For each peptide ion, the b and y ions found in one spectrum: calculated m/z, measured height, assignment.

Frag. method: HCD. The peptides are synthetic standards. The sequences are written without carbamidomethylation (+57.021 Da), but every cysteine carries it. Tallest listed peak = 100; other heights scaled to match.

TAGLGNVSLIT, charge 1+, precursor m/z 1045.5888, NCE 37
173.092:32.0 [b2]
230.114:100.0 [b3]
233.150:5.8 [y2]
343.198:23.6 [b4]
400.219:13.5 [b5]
514.262:22.3 [b6]
613.330:30.5 [b7]
700.362:8.6 [b8]
813.446:3.2 [b9]

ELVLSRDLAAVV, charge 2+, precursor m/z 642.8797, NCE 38
118.086:10.6 [y1]
217.155:28.4 [y2]
243.134:33.2 [b2]
342.202:7.5 [b3]
407.227:1.8 [b7++]
463.769:1.7 [b8++]
499.287:1.4 [b9++]
698.420:2.8 [b6]
743.441:2.3 [y7]
813.446:13.8 [b7]
830.473:13.9 [y8]
926.531:10.7 [b8]
943.557:23.8 [y9]
997.568:36.2 [b9]
1042.625:18.1 [y10]
1068.605:100.0 [b10]
1167.673:6.2 [b11]

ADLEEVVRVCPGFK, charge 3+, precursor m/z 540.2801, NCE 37
147.113:75.7 [y1]
187.071:41.6 [b2]
294.181:56.9 [y2]
300.155:6.5 [b3]
351.203:12.0 [y3]
432.231:5.7 [y7++]
448.255:73.5 [y4]
481.766:14.1 [y8++]
531.300:34.6 [y9++]
595.821:77.7 [y10++]
608.286:13.8 [y5]
660.342:100.0 [y11++]
707.354:9.2 [y6]
716.884:60.0 [y12++]
774.398:33.5 [y13++]
863.456:17.4 [y7]
912.479:1.7 [b8]
962.524:26.8 [y8]
1061.592:15.0 [y9]
1190.635:16.4 [y10]
1319.678:8.3 [y11]

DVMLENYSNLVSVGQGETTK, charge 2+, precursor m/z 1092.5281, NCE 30
147.113:4.7 [y1]
215.103:40.0 [b2]
248.160:7.9 [y2]
346.143:48.3 [b3]
349.208:17.5 [y3]
459.227:16.4 [b4]
535.272:28.9 [y5]
588.270:9.6 [b5]
663.331:7.7 [y6]
702.313:8.5 [b6]
720.352:96.7 [y7]
819.421:20.3 [y8]
865.376:17.7 [b7]
906.453:100.0 [y9]
952.408:1.5 [b8]
1005.521:40.4 [y10]
1118.605:13.8 [y11]
1179.535:13.7 [b10]
1232.648:13.1 [y12]
1319.680:27.6 [y13]
1482.743:8.2 [y14]
1596.786:8.0 [y15]
1725.829:5.2 [y16]

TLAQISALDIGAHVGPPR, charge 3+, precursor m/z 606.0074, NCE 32
175.119:3.3 [y1]
215.139:82.6 [b2]
286.176:18.4 [b3]
331.690:5.8 [y6++]
367.209:2.1 [y7++]
369.224:21.1 [y3]
395.720:10.1 [y8++]
414.235:18.1 [b4]
426.246:51.2 [y4]
452.262:29.2 [y9++]
509.775:17.7 [y10++]
525.314:22.7 [y5]
527.319:5.9 [b5]
566.317:32.4 [y11++]
601.836:27.5 [y12++]
645.352:100.0 [y13++]
662.373:23.7 [y6]
701.894:57.7 [y14++]
733.410:16.3 [y7]
765.923:10.1 [y15++]
790.432:77.3 [y8]
801.442:33.5 [y16++]
903.516:30.6 [y9]
1018.543:44.2 [y10]
1131.627:18.2 [y11]
1202.664:10.7 [y12]
1289.696:21.9 [y13]
1402.780:4.2 [y14]

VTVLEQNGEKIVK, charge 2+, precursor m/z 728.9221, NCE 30
147.113:41.5 [y1]
201.123:51.3 [b2]
246.181:31.9 [y2]
300.192:24.2 [b3]
359.265:13.2 [y3]
413.276:15.2 [b4]
487.360:11.1 [y4]
522.788:15.1 [y9++]
542.318:7.6 [b5]
549.793:3.2 [b10++]
579.330:44.6 [y10++]
628.864:59.8 [y11++]
670.377:8.9 [b6]
673.424:20.5 [y6]
679.388:38.1 [y12++]
787.467:37.3 [y7]
915.526:46.2 [y8]
970.484:7.8 [b9]
1044.568:100.0 [y9]
1098.579:8.2 [b10]
1157.652:71.9 [y10]
1211.663:20.9 [b11]
1256.721:23.5 [y11]
1310.731:12.7 [b12]

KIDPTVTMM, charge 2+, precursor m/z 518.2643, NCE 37
150.058:100.0 [y1]
242.186:3.0 [b2]
278.160:2.3 [b5++]
281.099:36.4 [y2]
357.213:44.2 [b3]
378.219:3.4 [b7++]
382.146:2.1 [y3]
454.266:3.7 [b4]
555.314:37.7 [b5]
654.382:34.9 [b6]
679.315:1.3 [y6]
755.430:35.9 [b7]
886.470:4.8 [b8]

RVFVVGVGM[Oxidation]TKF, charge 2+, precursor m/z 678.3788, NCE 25
166.086:49.2 [y1]
294.181:38.0 [y2]
395.229:25.1 [y3]
407.750:18.0 [b8++]
502.314:33.2 [b4]
595.839:20.1 [b11++]
599.286:50.2 [y5]
601.382:96.8 [b5]
658.404:16.9 [b6]
755.376:28.2 [y7]
757.472:98.6 [b7]
814.493:42.8 [b8]
854.444:26.5 [y8]
961.529:88.0 [b9]
1062.576:100.0 [b10]

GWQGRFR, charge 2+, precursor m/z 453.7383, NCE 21
175.119:70.0 [y1]
244.108:100.0 [b2]
322.187:18.8 [y2]
332.188:35.6 [y5++]
372.167:18.5 [b3]
425.228:32.3 [y6++]
535.310:26.9 [y4]
585.289:20.8 [b5]
663.369:24.1 [y5]
732.358:36.0 [b6]

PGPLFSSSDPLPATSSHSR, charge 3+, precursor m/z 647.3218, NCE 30
155.081:4.4 [b2]
175.119:3.9 [y1]
252.134:3.0 [b3]
262.151:2.7 [y2]
337.664:4.0 [y6++]
365.218:10.2 [b4]
373.183:3.2 [y7++]
399.210:2.6 [y3]
421.709:81.9 [y8++]
478.251:0.8 [y9++]
486.242:4.7 [y4]
512.287:17.6 [b5]
526.778:4.1 [y10++]
573.274:10.9 [y5]
584.291:1.5 [y11++]
599.319:5.4 [b6]
671.323:0.7 [y13++]
674.322:23.3 [y6]
686.351:2.2 [b7]
714.839:2.0 [y14++]
745.359:14.9 [y7]
773.383:2.5 [b8]
788.374:2.4 [y15++]
842.411:100.0 [y8]
888.410:47.8 [b9]
893.442:1.3 [y17++]
955.496:1.4 [y9]
985.463:3.3 [b10]
1052.548:3.7 [y10]
1098.547:14.1 [b11]

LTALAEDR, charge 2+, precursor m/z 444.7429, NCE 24
175.119:4.3 [y1]
215.139:36.3 [b2]
286.176:8.0 [b3]
290.146:4.8 [y2]
302.158:2.7 [y5++]
337.677:2.9 [y6++]
388.201:4.7 [y7++]
399.260:3.2 [b4]
419.188:10.5 [y3]
470.297:1.3 [b5]
490.226:44.0 [y4]
603.310:31.2 [y5]
674.347:100.0 [y6]
775.394:29.4 [y7]